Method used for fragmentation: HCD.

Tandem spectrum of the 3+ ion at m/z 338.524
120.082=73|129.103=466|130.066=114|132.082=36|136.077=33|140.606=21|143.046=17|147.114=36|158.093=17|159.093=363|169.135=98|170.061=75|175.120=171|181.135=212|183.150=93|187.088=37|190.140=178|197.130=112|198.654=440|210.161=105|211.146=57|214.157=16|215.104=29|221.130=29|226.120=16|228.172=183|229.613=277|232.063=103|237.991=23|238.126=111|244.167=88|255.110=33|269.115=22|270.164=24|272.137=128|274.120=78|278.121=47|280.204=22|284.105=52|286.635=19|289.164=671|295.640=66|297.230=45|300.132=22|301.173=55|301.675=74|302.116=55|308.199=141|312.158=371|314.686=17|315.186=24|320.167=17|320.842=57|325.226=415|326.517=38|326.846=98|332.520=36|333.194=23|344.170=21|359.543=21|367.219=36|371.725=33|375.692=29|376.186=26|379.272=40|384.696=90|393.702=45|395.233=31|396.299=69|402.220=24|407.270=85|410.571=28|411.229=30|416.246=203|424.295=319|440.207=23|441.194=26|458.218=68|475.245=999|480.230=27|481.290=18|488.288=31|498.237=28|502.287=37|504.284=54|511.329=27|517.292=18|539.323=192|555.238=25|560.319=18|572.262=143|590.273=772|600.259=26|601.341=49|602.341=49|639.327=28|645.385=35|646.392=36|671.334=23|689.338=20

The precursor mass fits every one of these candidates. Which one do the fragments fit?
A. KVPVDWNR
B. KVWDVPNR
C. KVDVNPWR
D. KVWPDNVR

A, peptide KVPVDWNR.

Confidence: 99%
Identified fragments: 175.120: y1, 289.164: y2, 475.245: y3, 238.126: y3(2+), 590.273: y4, 295.640: y4(2+), 689.338: y5, 393.702: y6(2+), 228.172: b2, 325.226: b3, 424.295: b4, 539.323: b5, 270.164: b5(2+), 158.093: y1-NH3, 272.137: y2-NH3, 458.218: y3-NH3, 229.613: y3-NH3(2+), 572.262: y4-H2O, 286.635: y4-H2O(2+), 671.334: y5-H2O, 384.696: y6-H2O(2+), 210.161: b2-H2O, 211.146: b2-NH3, 308.199: b3-NH3, 407.270: b4-NH3, 297.230: a3, 396.299: a4, 511.329: a5, 332.520: precursor-H2O(3+), 169.135: int(VP-CO), 197.130: int(VP), 215.104: int(VD), 274.120: int(DW-CO), 302.116: int(DW), 312.158: int(PVD), 411.229: int(VPVD), 498.237: int(PVDW), 159.093: imm. W